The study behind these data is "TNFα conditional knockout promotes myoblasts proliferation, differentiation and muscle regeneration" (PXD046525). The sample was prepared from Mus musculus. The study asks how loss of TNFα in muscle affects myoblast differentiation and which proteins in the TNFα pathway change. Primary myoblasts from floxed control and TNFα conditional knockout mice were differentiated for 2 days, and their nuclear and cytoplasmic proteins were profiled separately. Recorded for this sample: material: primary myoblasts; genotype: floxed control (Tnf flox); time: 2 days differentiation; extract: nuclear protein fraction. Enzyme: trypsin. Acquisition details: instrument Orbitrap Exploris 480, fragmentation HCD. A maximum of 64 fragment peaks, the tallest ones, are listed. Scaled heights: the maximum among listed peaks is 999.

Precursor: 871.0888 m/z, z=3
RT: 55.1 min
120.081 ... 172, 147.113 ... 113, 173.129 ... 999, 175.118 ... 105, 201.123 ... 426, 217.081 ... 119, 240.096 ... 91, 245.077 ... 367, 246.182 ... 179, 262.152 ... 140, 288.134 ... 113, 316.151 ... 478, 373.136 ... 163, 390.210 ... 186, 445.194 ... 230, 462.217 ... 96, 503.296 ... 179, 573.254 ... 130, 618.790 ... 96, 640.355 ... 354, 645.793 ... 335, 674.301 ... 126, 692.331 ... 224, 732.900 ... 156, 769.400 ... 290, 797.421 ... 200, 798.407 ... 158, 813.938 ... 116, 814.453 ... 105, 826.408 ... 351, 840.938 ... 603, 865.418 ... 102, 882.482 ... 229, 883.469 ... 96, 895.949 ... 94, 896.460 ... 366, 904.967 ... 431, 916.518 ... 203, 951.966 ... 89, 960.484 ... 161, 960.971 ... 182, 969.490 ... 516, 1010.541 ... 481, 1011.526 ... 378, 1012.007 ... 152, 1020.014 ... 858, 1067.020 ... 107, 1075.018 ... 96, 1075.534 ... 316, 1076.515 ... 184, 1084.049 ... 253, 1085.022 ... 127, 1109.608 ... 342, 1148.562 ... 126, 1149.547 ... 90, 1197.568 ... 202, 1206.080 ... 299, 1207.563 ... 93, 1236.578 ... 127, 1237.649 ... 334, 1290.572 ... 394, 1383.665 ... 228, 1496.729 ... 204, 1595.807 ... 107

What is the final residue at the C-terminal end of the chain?
Arginine (R).

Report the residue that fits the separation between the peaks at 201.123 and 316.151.
Observed difference: 115.028. Matching residue: aspartate (D). Residue mass: 115.027.

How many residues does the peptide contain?
The peptide has 22 residues.

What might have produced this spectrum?
SLDEQTEQSENLQVQLEHLQSR
Estimated probability: 90%

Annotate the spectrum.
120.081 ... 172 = unknown, 147.113 ... 113 = unknown, 173.129 ... 999 = a2, 175.118 ... 105 = y1, 201.123 ... 426 = b2, 217.081 ... 119 = int. SE, 240.096 ... 91 = unknown, 245.077 ... 367 = int. DE, 246.182 ... 179 = unknown, 262.152 ... 140 = y2, 288.134 ... 113 = unknown, 316.151 ... 478 = b3, 373.136 ... 163 = int. DEQ, 390.210 ... 186 = y3, 445.194 ... 230 = b4, 462.217 ... 96 = unknown, 503.296 ... 179 = y4, 573.254 ... 130 = b5, 618.790 ... 96 = unknown, 640.355 ... 354 = y5, 645.793 ... 335 = unknown, 674.301 ... 126 = b6, 692.331 ... 224 = unknown, 732.900 ... 156 = y12++, 769.400 ... 290 = y6, 797.421 ... 200 = y13++, 798.407 ... 158 = unknown, 813.938 ... 116 = unknown, 814.453 ... 105 = unknown, 826.408 ... 351 = unknown, 840.938 ... 603 = y14++, 865.418 ... 102 = precursor-NH3+++, 882.482 ... 229 = y7, 883.469 ... 96 = unknown, 895.949 ... 94 = unknown, 896.460 ... 366 = y15-NH3++, 904.967 ... 431 = y15++, 916.518 ... 203 = unknown, 951.966 ... 89 = unknown, 960.484 ... 161 = y16-H2O++, 960.971 ... 182 = y16-NH3++, 969.490 ... 516 = y16++, 1010.541 ... 481 = y8, 1011.526 ... 378 = unknown, 1012.007 ... 152 = unknown, 1020.014 ... 858 = y17++, 1067.020 ... 107 = unknown, 1075.018 ... 96 = unknown, 1075.534 ... 316 = y18-NH3++, 1076.515 ... 184 = unknown, 1084.049 ... 253 = y18++, 1085.022 ... 127 = unknown, 1109.608 ... 342 = y9, 1148.562 ... 126 = y19++, 1149.547 ... 90 = unknown, 1197.568 ... 202 = y20-NH3++, 1206.080 ... 299 = y20++, 1207.563 ... 93 = unknown, 1236.578 ... 127 = unknown, 1237.649 ... 334 = unknown, 1290.572 ... 394 = unknown, 1383.665 ... 228 = unknown, 1496.729 ... 204 = unknown, 1595.807 ... 107 = unknown

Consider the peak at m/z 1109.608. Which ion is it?
It is y9 at m/z 1109.608: the last 9 residues (VQLEHLQSR), charge 1+.